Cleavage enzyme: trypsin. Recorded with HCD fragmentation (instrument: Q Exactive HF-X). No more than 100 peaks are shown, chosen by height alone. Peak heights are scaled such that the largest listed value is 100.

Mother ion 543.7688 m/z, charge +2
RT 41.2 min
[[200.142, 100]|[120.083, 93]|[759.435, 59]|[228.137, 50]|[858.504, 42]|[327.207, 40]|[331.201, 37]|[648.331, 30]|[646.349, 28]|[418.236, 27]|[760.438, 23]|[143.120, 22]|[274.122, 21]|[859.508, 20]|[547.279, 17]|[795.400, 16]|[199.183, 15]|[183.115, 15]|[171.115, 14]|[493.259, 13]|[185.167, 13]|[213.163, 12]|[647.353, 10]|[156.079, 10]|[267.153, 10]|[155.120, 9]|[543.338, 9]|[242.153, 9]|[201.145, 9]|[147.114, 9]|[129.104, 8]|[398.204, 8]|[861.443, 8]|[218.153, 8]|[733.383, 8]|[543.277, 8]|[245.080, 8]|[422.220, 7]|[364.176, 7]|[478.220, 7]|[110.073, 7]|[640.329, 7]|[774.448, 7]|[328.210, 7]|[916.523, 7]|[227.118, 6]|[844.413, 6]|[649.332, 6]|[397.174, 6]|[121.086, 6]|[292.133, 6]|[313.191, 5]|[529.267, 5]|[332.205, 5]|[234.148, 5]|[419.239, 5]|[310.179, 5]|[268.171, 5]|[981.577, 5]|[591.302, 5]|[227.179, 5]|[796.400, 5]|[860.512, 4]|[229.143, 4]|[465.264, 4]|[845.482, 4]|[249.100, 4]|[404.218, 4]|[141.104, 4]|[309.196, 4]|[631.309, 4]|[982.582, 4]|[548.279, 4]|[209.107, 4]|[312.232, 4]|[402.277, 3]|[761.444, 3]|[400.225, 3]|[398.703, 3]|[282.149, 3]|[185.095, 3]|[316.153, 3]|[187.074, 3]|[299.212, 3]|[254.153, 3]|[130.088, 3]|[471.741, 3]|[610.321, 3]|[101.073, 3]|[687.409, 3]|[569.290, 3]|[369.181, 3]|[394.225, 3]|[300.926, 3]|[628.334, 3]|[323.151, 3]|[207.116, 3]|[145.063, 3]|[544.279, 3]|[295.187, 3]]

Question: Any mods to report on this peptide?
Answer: None.

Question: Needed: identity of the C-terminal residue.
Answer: The residue is histidine (H).

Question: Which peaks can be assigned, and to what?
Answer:
156.079 y1 +H
227.118 y2 +A
364.176 y3 +H
478.220 y4 +N
591.302 y5 +L
648.331 y6 +G
795.400 y7 +F
398.204 y7(2+)
471.741 y8(2+) +F
145.063 b2 +GS
292.133 b3 +F
209.107 y2-H2O
631.309 y6-NH3
316.153 y6-NH3(2+)
274.122 b3-H2O
323.151 NHA internal
422.220 GLNH internal
110.073 imm(H)
120.083 imm(F)
121.086 imm(F) M+1
398.703 y7(2+) M+1
649.332 y6 M+1
796.400 y7 M+1

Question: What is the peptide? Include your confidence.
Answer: GSFFGLNHAH (99%)

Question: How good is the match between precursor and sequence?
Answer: The expected m/z is 543.7594, making the error +17.3 ppm.

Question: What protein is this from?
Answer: Gluconokinase (gntK, A0A9Q3XST4, Leuconostoc gasicomitatum), residues 365 to 374; number of other genes with the same peptide: 1.